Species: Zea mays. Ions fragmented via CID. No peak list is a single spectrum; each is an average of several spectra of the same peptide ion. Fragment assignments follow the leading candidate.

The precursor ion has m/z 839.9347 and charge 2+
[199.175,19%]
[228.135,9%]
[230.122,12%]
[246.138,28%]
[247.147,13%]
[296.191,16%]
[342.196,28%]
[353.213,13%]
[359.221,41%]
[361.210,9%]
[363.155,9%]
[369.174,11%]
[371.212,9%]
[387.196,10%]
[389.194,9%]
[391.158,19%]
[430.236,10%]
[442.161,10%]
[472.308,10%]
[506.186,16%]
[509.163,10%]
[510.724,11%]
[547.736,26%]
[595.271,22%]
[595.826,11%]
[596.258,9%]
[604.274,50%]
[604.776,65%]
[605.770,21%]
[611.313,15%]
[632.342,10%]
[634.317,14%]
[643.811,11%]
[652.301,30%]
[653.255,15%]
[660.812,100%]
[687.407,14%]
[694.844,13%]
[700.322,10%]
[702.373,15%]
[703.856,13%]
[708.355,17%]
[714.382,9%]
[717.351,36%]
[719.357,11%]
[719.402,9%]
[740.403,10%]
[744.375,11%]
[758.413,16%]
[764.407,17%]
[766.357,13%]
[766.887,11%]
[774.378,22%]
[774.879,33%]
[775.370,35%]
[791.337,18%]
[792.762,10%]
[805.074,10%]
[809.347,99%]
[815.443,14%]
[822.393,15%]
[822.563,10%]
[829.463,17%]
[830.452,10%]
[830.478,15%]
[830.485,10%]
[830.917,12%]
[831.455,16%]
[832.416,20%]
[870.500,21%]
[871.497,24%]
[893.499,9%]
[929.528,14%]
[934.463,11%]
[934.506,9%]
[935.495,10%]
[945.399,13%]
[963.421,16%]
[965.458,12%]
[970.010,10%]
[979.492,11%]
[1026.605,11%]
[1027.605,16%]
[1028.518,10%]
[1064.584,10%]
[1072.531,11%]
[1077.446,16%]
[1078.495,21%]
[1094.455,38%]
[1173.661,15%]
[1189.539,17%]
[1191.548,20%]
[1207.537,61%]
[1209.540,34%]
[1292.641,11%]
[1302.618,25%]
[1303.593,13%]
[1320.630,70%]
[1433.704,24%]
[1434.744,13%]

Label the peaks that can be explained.
246.138 y2, 359.221 y3, 472.308 y4, 870.500 y8, 1026.605 y9, 1173.661 y10, 391.158 b3, 506.186 b4, 653.255 b5, 809.347 b6, 963.421 b8, 1094.455 b9, 547.736 b9++, 1207.537 b10, 604.274 b10++, 1320.630 b11, 660.812 b11++, 1433.704 b12, 717.351 b12++, 774.378 b13++, 228.135 y2-H2O, 342.196 y3-NH3, 766.887 y13-NH3++, 791.337 b6-H2O, 945.399 b8-H2O, 1077.446 b9-NH3, 1189.539 b10-H2O, 595.271 b10-H2O++, 1302.618 b11-H2O, 1303.593 b11-NH3, 652.301 b11-NH3++, 708.355 b12-H2O++, 363.155 a3, 1292.641 a11, 830.917 precursor-H2O++, 604.776 b10++ isotope, 774.879 b13++ isotope, 775.370 b13++ 2nd isotope

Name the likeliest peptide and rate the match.
ENFDFRPGMIIINL
Reliability: firm, 99%

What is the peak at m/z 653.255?
That's b5 at m/z 653.255, in other words the first 5 residues (ENFDF), charge 1+.

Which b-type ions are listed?
b3, b4, b5, b6, b8, b9, b10, b11, b12 and b13.

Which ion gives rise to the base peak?
The peak at m/z 660.812 belongs to b11++, i.e. the first 11 residues (ENFDFRPGMII), charge 2+.